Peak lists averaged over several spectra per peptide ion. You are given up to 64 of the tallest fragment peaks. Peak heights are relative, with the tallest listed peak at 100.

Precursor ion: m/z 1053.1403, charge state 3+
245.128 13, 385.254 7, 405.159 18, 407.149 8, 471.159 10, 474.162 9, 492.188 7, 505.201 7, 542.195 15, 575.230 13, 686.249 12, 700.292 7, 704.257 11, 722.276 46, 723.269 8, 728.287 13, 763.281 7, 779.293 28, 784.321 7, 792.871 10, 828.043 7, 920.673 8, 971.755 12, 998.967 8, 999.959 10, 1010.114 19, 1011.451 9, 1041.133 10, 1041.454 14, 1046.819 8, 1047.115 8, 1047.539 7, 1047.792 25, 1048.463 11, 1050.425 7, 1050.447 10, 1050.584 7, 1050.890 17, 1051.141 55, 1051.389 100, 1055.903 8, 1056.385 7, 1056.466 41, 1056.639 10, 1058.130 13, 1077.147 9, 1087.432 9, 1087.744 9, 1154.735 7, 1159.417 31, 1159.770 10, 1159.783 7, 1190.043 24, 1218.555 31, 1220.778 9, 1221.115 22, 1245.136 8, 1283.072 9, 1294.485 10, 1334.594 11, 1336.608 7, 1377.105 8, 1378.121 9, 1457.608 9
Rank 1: MLC(+57.02)STEGPAVDFQHPVFNIEEDEHPMK - 90%
Mods: carbamidomethylation on C3 | Chemical formula: C137H205N35O45S3 | Theoretical neutral mass: 3156.3991 Da | Intensity explained: 30% | Cleavages seen: 8 of 26
Fragment ions:
| m/z | ion |
|---|---|
| 245.128 | b2 |
| 405.159 | b3 |
| 492.188 | b4 |
| 575.230 | b5-H2O |
| 722.276 | b6 |
| 723.269 | b6 iso1 |
| 779.293 | b7 |
| 792.871 | y13(2+) |
| 971.755 | y25(3+) |
| 1047.115 | p-H2O(3+) |
| 1056.466 | y17(2+) |
| 1190.043 | y20(2+) |
| 1218.555 | y21(2+) |
| 1283.072 | y22(2+) |
| 1377.105 | y24(2+) |

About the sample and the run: Species of origin: Zea mays. Ions fragmented via CID.